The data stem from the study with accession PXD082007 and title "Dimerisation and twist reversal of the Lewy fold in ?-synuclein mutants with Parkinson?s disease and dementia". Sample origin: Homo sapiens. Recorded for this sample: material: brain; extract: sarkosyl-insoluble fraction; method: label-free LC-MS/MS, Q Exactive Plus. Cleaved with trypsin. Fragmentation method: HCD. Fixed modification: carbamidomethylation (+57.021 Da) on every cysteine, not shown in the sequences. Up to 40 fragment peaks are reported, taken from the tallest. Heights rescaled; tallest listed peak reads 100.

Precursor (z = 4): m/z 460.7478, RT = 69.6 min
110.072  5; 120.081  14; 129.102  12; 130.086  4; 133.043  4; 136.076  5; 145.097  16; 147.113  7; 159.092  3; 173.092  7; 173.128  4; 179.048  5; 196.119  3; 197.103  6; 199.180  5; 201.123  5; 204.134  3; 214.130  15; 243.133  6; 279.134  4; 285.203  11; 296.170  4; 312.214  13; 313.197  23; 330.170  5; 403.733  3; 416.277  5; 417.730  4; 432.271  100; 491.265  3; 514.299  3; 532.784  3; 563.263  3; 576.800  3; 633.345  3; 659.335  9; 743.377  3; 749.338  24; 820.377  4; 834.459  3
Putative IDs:
1. EGHRVVGVFTVPDKDGK (probable, 90%)
PTMs: none
Precursor error: -1.0 ppm
Explained intensity: 20%
From protein: Mitochondrial 10-formyltetrahydrofolate dehydrogenase (ALDH1L2, Q3SY69)
Residues: 44-60
Measured neutral mass: 1838.962 Da
Order taken from the database: E1-V8, T10-V11, P12-D15
Explained peaks:
- H immonium, 110.072
- F immonium, 120.081
- y1-H2O, 129.102
- y1-NH3, 130.086
- y1, 147.113
- y2, 204.134
- y6^2, 330.170
- b8^2, 417.730
- b9^2, 491.265
- b10-H2O^2, 532.784
- y6, 659.335
- b8, 834.459